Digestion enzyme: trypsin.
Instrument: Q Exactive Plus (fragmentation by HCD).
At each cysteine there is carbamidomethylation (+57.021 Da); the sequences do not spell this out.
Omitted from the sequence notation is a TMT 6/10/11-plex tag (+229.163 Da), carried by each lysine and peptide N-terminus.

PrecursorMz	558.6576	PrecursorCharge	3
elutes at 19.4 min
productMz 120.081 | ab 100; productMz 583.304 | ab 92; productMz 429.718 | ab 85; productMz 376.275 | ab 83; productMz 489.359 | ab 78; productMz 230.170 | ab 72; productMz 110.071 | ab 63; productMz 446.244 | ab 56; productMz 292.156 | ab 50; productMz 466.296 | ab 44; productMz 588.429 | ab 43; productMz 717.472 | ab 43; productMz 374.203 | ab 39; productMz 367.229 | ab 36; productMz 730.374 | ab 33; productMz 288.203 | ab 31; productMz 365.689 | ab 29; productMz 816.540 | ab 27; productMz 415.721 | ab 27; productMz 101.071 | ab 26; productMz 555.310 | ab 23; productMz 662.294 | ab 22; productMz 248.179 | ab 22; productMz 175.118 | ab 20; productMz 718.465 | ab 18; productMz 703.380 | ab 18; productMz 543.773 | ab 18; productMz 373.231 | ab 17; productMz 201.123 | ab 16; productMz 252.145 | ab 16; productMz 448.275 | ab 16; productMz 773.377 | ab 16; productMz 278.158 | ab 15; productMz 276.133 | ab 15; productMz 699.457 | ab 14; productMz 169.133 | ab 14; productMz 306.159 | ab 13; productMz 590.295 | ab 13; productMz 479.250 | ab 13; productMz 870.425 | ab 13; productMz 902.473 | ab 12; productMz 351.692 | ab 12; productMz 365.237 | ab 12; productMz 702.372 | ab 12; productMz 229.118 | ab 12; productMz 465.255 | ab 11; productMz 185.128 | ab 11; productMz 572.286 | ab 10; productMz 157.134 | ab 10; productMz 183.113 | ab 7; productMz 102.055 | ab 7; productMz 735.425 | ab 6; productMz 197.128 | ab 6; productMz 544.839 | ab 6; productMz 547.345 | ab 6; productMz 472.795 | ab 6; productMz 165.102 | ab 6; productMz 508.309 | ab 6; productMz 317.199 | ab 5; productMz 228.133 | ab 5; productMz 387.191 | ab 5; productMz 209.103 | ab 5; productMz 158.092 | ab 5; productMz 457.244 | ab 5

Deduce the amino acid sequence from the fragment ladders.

Precursor m/z 558.6576 at 3+ works out to 1672.951 Da neutral mass.

The y series goes from the C-terminus, and its starting value is water plus a proton (19.018):
y1 376.275: +357.257 = K(+229.16)
y2 489.359: +113.084 = L/I
y3 588.429: +99.070 = V
y4 717.472: +129.043 = E
y5 816.540: +99.068 = V
MH+ minus the last y ion: 857.42 = an unread stretch

Start at 1.007 (a proton) and follow the b series from the N-terminus:
b1 317.199: +316.192 = S with the terminal +229.16
b2 446.244: +129.045 = E
b3 583.304: +137.060 = H
b4 730.374: +147.070 = F

Joining the ladders at b 730.374 and y 816.540: 128.05 = Q

The sequence assigned to this spectrum is SEHFQVEVLK, and its computed mass is 1672.955 Da. The masses do not tell L from I, so that choice is not read from the ladders.

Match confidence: 0.99
Ion assignments:
101.071,Imm-Q
102.055,Imm-E
110.071,Imm-H
120.081,Imm-F
201.123,internal VE-CO
228.133,internal QV
229.118,internal VE
230.170,cleaved tag
276.133,internal FQ
292.156,b3++
317.199,b1+
365.689,b4++
376.275,y1+
429.718,b5++
446.244,b2+
472.795,y6++
479.250,b6++
489.359,y2+
543.773,b7++
555.310,a3+
583.304,b3+
588.429,y3+
699.457,y4-H2O+
702.372,a4+
717.472,y4+
730.374,b4+
816.540,y5+
Another precursor seems to contribute: FAVSTAPPSEGDLR, charge 3, m/z 559.30; its peaks: y1+ 175.118, y2+ 288.203, b2+ 448.275, b3+ 547.345, b5+ 735.425, y7+ 773.377, y8+ 870.425